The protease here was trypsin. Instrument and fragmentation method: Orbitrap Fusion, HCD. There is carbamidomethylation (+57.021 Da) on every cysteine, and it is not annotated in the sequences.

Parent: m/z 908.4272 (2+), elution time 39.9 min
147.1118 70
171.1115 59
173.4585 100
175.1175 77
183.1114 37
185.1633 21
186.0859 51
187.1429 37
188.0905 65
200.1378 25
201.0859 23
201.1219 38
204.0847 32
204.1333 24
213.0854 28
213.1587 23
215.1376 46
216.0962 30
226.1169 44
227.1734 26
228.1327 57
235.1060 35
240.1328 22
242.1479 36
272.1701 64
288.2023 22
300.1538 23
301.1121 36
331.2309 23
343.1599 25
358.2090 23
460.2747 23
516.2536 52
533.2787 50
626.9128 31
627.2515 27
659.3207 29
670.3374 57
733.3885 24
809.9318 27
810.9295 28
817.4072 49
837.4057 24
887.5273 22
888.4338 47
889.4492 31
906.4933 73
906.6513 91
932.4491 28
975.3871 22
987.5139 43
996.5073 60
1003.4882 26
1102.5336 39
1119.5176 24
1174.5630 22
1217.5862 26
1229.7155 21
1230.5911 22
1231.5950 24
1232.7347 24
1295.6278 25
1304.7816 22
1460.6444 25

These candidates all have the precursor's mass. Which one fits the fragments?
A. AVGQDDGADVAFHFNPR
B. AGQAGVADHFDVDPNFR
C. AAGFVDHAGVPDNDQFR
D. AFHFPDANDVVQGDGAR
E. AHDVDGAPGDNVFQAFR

A. The b and y ions that match come to 12 for A, 2 for B, 1 for C, 1 for D and 2 for E.

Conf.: confident, 99%
Ion assignments: 175.12 y1+ | 272.17 y2+ | 171.11 b2+ | 228.13 b3+ | 670.34 y5+ | 516.25 y4-NH3+ | 533.28 y4+ | 817.41 y6+ | 888.43 y7+ | 987.51 y8+ | 1102.53 y9+ | 301.11 GQD internal | 1460.64 y13+ | 200.14 a3+ | 343.16 GADV internal | 1231.60 y11+ M+1 | 1230.59 y11+